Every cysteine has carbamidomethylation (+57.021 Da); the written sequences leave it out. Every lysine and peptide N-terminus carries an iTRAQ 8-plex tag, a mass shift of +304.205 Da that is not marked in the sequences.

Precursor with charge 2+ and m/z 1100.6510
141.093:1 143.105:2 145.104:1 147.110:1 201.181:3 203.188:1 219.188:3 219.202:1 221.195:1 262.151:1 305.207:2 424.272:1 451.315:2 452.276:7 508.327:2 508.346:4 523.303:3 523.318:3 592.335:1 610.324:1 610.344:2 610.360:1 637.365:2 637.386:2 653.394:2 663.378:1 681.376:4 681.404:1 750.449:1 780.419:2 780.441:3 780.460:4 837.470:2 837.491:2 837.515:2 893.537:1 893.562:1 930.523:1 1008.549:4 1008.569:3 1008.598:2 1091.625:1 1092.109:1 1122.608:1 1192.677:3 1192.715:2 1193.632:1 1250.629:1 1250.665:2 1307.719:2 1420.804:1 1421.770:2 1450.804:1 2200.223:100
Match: FASAVLDGGQISIEGK 99%
Modified residues: only the fixed ones | Chemical formula: C84[13C]14H162N24[15N]2O30 | Calculated monoisotopic mass: 2199.2361 Da | Precursor error: +23.3 ppm | Explained intensity: 25% | From protein: D-3-phosphoglycerate dehydrogenase (Ahy_B04g068939, A0A444ZB77) | Protein's organism: Arachis hypogaea | Precursor neutral mass: 2199.287 Da
Peak annotations: 451.315 -> y1, 508.346 -> y2, 637.386 -> y3, 837.491 -> y5, 1192.677 -> y9, 1307.719 -> y10, 1420.804 -> y11, 452.276 -> b1, 523.318 -> b2, 610.344 -> b3, 681.376 -> b4, 780.460 -> b5, 893.537 -> b6, 1008.569 -> b7, 1122.608 -> b9, 1250.665 -> b10, 1450.804 -> b12, 592.335 -> b3-18, 663.378 -> b4-18, 653.394 -> a4, 1091.625 -> parent-18^2, 1092.109 -> parent-17^2

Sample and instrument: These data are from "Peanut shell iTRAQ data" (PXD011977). The sample was obtained from Arachis hypogaea. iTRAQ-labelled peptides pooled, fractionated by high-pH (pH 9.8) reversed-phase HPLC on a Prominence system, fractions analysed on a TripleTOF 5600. The sample: run type: fraction series; material: shell; extract: high-pH reversed-phase peptide fraction; itraq channels: mixed treatment conditions. Proteins were cut into peptides with trypsin. Analysis was carried out on TripleTOF 5600.